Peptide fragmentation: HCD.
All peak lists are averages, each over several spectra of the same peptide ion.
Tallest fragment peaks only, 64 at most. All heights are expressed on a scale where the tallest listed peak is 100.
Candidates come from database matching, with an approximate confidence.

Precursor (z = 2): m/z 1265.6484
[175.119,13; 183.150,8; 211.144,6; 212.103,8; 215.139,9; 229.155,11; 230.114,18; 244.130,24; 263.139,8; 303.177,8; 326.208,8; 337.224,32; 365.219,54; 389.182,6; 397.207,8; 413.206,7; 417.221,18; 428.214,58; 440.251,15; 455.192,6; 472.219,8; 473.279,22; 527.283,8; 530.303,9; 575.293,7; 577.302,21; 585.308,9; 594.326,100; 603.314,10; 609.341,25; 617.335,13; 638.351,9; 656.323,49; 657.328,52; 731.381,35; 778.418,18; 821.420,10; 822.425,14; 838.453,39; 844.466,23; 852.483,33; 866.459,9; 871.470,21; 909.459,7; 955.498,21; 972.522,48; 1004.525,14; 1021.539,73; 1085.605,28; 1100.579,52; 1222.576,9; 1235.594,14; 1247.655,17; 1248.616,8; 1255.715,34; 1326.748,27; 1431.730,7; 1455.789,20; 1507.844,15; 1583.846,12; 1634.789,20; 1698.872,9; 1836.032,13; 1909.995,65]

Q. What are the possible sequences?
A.
- LTFTGTPDNQEAGLIQINSINGAR - very high

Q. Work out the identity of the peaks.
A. y_1 (175.119) | b_2 (215.139) | y_3 (303.177) | y_4 (417.221) | internal PDNQ (455.192) | y_5 (530.303) | b_6-H2O (603.314) | y_6 (617.335) | y_7 (731.381) | y_8 (844.466) | y_18++ (955.498) | y_9 (972.522) | y_10 (1085.605) | y_12 (1255.715) | y_13 (1326.748) | y_14 (1455.789) | y_15 (1583.846) | y_18 (1909.995)

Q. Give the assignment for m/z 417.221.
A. mz=417.221; ion=y_4; description=the last 4 residues (NGAR), charge 1+

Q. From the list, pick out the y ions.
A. y1, y3, y4, y5, y6, y7, y8, y9, y10, y12, y13, y14, y15 and y18.

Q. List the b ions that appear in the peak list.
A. b2.